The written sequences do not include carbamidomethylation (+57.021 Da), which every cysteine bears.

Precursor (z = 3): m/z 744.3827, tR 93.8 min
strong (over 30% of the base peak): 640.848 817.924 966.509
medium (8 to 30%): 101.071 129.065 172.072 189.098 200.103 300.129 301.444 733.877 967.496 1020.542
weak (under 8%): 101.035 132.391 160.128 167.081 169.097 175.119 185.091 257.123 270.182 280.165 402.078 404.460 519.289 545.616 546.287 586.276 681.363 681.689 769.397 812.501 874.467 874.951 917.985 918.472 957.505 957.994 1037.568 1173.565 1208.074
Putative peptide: (carb)-GAQPSIPAADGSVPVVRPCPGR
How sure: likely
Precursor neutral mass: 2230.126 Da
Peak assignments: b1+ (101.04), imm. Q (101.07), int(PS-H2O) (167.08), int(PA) (169.10), b2+ (172.07), y1+ (175.12), int(PS) (185.09), int(AQ) (200.10), b3+ (300.13), y9++ (519.29), y5+ (586.28), y12++ (640.85), y14++ (733.88), y15++ (769.40), y16++ (817.92), y17++ (874.47), y18++ (917.99), y19-H2O++ (957.51), y19-NH3++ (957.99), y19++ (966.51), y9-NH3+ (1020.54), y9+ (1037.57)

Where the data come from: Origin (species): Sus scrofa domesticus. enzyme=trypsin. Setup: Q Exactive HF, HCD.